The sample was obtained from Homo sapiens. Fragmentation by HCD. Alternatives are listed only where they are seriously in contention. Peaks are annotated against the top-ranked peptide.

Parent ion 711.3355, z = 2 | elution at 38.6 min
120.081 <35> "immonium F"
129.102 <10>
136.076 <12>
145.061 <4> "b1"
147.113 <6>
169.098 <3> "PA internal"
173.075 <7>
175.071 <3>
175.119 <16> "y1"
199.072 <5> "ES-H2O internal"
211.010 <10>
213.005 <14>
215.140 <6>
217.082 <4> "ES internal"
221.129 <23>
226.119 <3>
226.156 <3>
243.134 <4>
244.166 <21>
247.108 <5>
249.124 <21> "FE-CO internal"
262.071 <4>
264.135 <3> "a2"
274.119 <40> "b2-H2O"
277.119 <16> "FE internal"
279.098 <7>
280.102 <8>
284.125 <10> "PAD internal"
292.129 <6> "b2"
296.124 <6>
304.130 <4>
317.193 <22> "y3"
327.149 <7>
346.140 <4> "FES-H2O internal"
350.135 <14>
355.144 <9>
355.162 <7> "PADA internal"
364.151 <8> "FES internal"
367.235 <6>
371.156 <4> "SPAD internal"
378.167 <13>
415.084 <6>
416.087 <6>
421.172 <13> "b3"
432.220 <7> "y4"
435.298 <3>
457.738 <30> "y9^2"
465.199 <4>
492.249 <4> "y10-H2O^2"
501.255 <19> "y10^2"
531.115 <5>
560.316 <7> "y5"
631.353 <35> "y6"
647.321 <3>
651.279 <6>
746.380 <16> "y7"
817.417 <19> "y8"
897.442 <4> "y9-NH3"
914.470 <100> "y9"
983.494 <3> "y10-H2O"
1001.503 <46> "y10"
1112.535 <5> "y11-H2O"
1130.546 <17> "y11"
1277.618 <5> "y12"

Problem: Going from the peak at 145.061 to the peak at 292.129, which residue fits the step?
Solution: That is a gap of 147.068, so it matches phenylalanine (F) (residue mass 147.068).

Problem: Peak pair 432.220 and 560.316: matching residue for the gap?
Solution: Measured gap 128.096 versus residue mass 128.095: a match to lysine (K).

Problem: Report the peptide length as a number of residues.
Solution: Peptide length = 13 residues.

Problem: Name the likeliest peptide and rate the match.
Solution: [Carbamyl]-TFESPADAKDAAR - 0.99